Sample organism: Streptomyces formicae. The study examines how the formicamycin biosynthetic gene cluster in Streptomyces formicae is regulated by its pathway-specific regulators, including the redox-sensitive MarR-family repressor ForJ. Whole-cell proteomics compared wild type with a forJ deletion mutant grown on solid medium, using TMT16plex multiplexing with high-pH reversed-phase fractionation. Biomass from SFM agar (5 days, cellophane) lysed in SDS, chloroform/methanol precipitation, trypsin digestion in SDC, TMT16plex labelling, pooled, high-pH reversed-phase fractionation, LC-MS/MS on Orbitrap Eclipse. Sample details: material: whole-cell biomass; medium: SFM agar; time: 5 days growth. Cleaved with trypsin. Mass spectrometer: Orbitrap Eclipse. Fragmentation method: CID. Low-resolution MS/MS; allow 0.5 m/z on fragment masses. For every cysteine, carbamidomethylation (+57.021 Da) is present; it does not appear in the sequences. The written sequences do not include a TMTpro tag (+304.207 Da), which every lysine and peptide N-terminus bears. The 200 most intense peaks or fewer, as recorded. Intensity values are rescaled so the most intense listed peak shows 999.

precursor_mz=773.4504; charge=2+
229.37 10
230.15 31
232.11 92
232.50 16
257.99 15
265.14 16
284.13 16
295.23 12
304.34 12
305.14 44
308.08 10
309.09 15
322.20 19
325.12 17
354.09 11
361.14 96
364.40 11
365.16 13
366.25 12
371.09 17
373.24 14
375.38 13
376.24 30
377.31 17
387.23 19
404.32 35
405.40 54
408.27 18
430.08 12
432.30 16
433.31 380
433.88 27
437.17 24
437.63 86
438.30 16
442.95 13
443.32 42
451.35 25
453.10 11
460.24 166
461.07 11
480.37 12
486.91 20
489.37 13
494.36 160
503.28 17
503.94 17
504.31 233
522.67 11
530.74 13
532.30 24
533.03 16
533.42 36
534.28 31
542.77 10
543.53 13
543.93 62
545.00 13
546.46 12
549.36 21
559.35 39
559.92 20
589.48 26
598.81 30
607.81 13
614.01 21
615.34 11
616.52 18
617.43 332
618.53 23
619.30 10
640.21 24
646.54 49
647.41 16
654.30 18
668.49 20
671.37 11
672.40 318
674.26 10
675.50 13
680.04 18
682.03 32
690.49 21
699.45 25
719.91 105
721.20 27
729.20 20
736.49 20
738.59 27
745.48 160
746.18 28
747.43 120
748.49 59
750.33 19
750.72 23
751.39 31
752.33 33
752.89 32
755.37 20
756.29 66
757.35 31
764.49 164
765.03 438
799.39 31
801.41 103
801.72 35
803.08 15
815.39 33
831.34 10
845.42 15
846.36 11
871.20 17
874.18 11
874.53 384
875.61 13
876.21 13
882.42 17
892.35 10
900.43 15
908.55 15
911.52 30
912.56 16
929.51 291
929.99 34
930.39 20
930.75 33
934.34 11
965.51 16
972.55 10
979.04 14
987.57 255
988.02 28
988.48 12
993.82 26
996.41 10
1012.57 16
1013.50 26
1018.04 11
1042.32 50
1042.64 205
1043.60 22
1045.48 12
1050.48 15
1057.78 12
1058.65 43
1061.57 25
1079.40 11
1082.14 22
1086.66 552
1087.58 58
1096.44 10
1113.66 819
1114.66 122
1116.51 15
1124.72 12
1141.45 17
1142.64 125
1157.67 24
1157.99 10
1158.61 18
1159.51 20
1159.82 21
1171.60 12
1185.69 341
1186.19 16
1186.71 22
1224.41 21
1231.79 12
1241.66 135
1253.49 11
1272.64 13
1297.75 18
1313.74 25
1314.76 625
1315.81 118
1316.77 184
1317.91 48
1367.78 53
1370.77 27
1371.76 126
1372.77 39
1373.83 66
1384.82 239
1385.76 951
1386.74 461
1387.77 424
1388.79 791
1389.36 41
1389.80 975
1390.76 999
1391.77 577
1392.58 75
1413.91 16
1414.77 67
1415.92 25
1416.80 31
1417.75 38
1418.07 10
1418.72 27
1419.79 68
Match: QALQELVVEGR
Posterior probability: 0.99
Chemical formula: C61[13C]7H117N17[15N]2O21; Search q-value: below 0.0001; Observed mass: 1544.886 Da; Stretches of unproven order: none
Annotated peaks:
- y2, 232.11
- y3, 361.14
- b1, 433.31
- y4-NH3, 443.32
- y4, 460.24
- y4 M+1, 461.07
- b2, 504.31
- y5, 559.35
- a3, 589.48
- b3, 617.43
- b3 M+1, 618.53
- y6, 672.40
- b4, 745.48
- parent-H2O 2+, 764.49
- y7, 801.41
- b5, 874.53
- b5 M+1, 875.61
- y8-H2O, 911.52
- y8-H2O M+1, 912.56
- y8, 929.51
- b6, 987.57
- y9, 1042.64
- y9 M+1, 1043.60
- a7, 1058.65
- b7, 1086.66
- b7 M+1, 1087.58
- y10, 1113.66
- y10 M+1, 1114.66
- a8, 1157.67
- b8, 1185.69
- b9, 1314.76
- b9 M+1, 1315.81
- b10, 1371.76
- b10 M+1, 1372.77